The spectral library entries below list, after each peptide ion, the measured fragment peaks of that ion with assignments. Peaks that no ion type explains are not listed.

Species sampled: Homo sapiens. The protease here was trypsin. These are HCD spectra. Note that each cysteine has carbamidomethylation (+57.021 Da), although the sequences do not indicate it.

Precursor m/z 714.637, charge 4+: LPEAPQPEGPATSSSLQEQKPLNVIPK
127.09 35 int(GP-CO)
129.10 143 y1-H2O
147.11 63 y1
155.08 88 int(GP)
169.10 35 int(AP)
183.15 55 a2
199.11 152 int(PE-CO)
211.14 92 b2
226.12 232 int(PQ)
226.16 94 y2-H2O
227.10 264 int(PE)
244.17 724 y2
284.13 243 int(PEG)
298.14 116 int(PEA)
325.19 49 int(PLN)
357.25 35 y3
411.22 239 b4
452.22 133 int(PQPE)
523.25 126 int(PEAPQ)
608.34 70 a6
636.34 999 b6
646.36 113 y18 3+
740.74 202 y21 3+
747.44 136 y13 2+
780.50 190 y7
790.96 191 y14 2+
834.47 337 y15 2+
862.43 253 b8
876.48 67 y16-NH3 2+
885.00 342 y16 2+
908.60 60 y8
911.51 62 y17-H2O 2+
919.46 391 b9
960.03 33 y18-H2O 2+
969.04 158 y18 2+
989.04 82 y19-NH3 2+
997.55 270 y19 2+
1087.55 79 b11
1110.61 77 y21 2+
Assignment confidence: 95%
Alternative assignments: PLEAPQPEGPATSSSLQEQKPLNVIPK - 5%